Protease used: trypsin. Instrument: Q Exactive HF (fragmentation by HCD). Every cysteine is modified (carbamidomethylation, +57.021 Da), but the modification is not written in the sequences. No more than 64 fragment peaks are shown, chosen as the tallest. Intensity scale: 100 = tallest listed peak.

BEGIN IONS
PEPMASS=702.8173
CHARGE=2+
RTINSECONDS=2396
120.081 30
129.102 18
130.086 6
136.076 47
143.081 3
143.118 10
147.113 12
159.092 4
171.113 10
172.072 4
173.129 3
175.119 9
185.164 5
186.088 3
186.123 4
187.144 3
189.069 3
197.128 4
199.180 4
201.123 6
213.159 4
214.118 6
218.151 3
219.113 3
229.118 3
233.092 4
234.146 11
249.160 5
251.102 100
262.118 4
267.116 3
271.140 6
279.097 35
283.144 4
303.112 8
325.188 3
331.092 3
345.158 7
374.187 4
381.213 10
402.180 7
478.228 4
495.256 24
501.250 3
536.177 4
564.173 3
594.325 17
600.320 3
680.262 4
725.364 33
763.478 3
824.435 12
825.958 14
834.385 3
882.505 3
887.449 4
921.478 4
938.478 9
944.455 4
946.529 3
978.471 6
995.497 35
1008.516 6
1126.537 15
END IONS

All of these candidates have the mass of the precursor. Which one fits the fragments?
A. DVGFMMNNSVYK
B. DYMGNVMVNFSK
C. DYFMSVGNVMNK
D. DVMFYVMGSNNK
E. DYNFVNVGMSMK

The answer is B, DYMGNVMVNFSK. Ion matches (b and y): 1 for A, 11 for B, 3 for C, 1 for D and 3 for E.

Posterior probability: 99%
Peak assignments: immonium F at 120.081, y1-H2O at 129.102, y1-NH3 at 130.086, immonium Y at 136.076, y1 at 147.113, internal-GN at 172.072, internal-NV-CO at 186.123, internal-MG at 189.069, internal-NV at 214.118, y2 at 234.146, a2 at 251.102, internal-NF at 262.118, internal-GNV at 271.140, b2 at 279.097, internal-MGN at 303.112, internal-NVM at 345.158, y3 at 381.213, internal-MGNV at 402.180, y4-NH3 at 478.228, y4 at 495.256, b5-NH3 at 564.173, y5 at 594.325, y6 at 725.364, y7 at 824.435, y8 at 938.478, y9-NH3 at 978.471, y9 at 995.497, y10 at 1126.537